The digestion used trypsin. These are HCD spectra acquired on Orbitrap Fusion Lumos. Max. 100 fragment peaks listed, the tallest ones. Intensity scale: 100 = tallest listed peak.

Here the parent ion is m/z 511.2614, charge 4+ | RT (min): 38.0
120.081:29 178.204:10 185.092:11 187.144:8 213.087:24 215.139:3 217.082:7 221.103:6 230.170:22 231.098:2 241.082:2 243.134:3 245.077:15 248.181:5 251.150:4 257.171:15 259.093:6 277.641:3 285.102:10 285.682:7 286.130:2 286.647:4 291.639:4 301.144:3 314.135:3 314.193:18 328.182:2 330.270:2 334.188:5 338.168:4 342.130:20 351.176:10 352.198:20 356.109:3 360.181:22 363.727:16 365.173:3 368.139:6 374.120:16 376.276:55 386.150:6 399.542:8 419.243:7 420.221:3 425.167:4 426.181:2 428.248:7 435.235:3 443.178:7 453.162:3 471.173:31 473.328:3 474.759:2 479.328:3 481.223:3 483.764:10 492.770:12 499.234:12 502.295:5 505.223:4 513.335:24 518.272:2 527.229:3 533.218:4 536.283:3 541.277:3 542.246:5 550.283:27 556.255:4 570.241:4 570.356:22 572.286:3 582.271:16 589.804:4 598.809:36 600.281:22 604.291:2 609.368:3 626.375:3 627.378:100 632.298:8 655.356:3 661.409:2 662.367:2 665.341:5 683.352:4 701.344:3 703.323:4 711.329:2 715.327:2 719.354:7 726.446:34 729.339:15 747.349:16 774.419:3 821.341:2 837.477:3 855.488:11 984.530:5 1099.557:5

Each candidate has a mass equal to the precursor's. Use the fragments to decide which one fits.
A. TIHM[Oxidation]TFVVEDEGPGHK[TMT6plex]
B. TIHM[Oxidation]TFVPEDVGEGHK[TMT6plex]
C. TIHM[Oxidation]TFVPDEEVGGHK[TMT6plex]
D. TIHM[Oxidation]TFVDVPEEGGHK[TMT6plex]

The answer is C. b and y ions with a match: 13 for A, 17 for B, 23 for C and 17 for D.

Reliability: almost certain, 99%
Ions assigned: [(627.378, "y4+"), (376.276, "y1+"), (598.809, "y9++"), (726.446, "y5+"), (471.173, "int(PDEE)"), (120.081, "F immonium"), (550.283, "y8++"), (513.335, "y2+"), (213.087, "int(PD)"), (600.281, "b5+"), (570.356, "y3+"), (230.170, "whole tag"), (352.198, "b3+"), (342.130, "int(PDE)"), (314.193, "y4++"), (747.349, "b6+"), (374.120, "int(DEE)"), (582.271, "b5-H2O+"), (363.727, "y5++"), (257.171, "y2++"), (729.339, "b6-H2O+"), (245.077, "int(DE)"), (499.234, "b4+"), (492.770, "y7++"), (855.488, "y6+"), (185.092, "int(PD-CO)"), (285.102, "int(HM[Oxidation])"), (351.176, "int(VGGH)"), (483.764, "y7-H2O++"), (399.542, "y9+++"), (187.144, "a2+"), (285.682, "y3++"), (217.082, "int(DE-CO)"), (719.354, "a6+"), (419.243, "y6-H2O++"), (428.248, "y6++"), (259.093, "int(EE)"), (386.150, "int(HM[Oxidation]T)"), (368.139, "int(HM[Oxidation]T-H2O)"), (1099.557, "y8+"), (334.188, "b3-H2O+"), (984.530, "y7+"), (683.352, "b6-CH4SO+"), (589.804, "y9-H2O++"), (291.639, "b5-H2O++"), (570.241, "int(PDEEV)"), (556.255, "b15+++"), (251.150, "int(IH)"), (533.218, "int(HM[Oxidation]TF)"), (536.283, "b5-CH4SO+"), (356.109, "int(DEE-H2O)"), (837.477, "y6-H2O+"), (541.277, "y8-H2O++"), (365.173, "b6-H2O++"), (572.286, "a5+"), (481.223, "b4-H2O+"), (435.235, "b4-CH4SO+"), (609.368, "y4-H2O+"), (215.139, "b2+"), (241.082, "int(EE-H2O)"), (231.098, "int(EE-CO)")]